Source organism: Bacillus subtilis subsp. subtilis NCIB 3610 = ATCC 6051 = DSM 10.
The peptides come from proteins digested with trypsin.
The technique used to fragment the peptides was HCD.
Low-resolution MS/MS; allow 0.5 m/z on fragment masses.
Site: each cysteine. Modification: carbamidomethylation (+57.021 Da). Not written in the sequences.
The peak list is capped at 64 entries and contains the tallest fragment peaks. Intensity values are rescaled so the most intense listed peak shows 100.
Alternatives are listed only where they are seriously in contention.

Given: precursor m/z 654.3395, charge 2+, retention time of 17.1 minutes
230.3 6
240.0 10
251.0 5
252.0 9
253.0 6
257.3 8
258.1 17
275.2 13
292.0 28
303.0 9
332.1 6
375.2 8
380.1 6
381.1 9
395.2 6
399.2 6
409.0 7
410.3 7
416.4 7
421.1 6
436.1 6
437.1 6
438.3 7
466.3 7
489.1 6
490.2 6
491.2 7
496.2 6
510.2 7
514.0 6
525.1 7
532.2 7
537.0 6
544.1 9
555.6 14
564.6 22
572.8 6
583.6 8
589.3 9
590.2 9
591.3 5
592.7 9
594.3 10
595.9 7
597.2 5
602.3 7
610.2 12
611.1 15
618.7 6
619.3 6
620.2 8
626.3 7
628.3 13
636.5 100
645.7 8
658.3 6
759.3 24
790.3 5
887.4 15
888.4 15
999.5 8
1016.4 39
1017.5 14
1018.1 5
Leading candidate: YQEQTNQLRK - very strong, 99%
Chemical formula: C55H90N18O19
Calculated monoisotopic mass: 1306.6630 Da
Protein: Exodeoxyribonuclease 7 large subunit (xseA, P54521)
Protein's organism: Bacillus subtilis
Assignments: y8 at 1016.4 | b2 at 292.0 | y6 at 759.3 | y7 at 887.4 | y8 isotope at 1017.5 | y2 at 303.0 | y4 at 544.1 | y8-NH3 at 999.5 | b4-NH3 at 532.2 | y3-NH3 at 399.2 | y5 at 658.3 | b3 at 421.1 | y6++ at 380.1